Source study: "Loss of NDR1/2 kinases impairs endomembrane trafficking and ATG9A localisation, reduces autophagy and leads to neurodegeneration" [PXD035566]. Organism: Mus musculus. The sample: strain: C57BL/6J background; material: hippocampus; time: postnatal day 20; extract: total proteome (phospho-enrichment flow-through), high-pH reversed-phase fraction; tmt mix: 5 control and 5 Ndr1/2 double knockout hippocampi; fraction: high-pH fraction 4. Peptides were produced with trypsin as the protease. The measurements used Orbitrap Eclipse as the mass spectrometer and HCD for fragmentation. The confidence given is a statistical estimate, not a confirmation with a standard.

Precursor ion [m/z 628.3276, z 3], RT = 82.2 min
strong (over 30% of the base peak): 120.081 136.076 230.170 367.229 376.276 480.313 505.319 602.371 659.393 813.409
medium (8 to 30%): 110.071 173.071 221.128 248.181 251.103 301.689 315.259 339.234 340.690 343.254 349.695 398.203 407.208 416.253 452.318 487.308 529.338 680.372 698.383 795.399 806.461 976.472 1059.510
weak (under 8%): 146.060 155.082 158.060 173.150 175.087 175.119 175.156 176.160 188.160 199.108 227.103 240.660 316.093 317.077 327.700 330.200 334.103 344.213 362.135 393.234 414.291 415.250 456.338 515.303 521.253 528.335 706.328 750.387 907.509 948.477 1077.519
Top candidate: (tmt)-HLW(diox)DYTFGPEK(tmt)
Posterior probability: 90%
Modified residues: a TMT 6/10/11-plex tag on the N-terminus, dioxidation on W3 and a TMT 6/10/11-plex tag on K11
Theoretical neutral mass: 1881.9667 Da
Error: -3.0 ppm
Share of listed intensity explained: 81%
Bonds covered: 10 of 10
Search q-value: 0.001
Observed mass: 1881.961 Da
Fragment ions:
y1+: 376.28
y2+: 505.32
y3+: 602.37
y3++: 301.69
y4+: 659.39
y4++: 330.20
y5+: 806.46
y6+: 907.51
b1+: 367.23
b2+: 480.31
b2++: 240.66
b3+: 698.38
b3++: 349.70
b4+: 813.41
b4++: 407.21
b5+: 976.47
b6+: 1077.52
y2-H2O+: 487.31
b3-H2O+: 680.37
b3-H2O++: 340.69
b4-H2O+: 795.40
b4-H2O++: 398.20
b6-H2O+: 1059.51
a1+: 339.23
a2+: 452.32
a5+: 948.48
int. GP: 155.08
int. PE-CO: 199.11
int. PE: 227.10
int. W(diox)D: 334.10
immonium H: 110.07
immonium F: 120.08
immonium Y: 136.08
tag ion: 230.17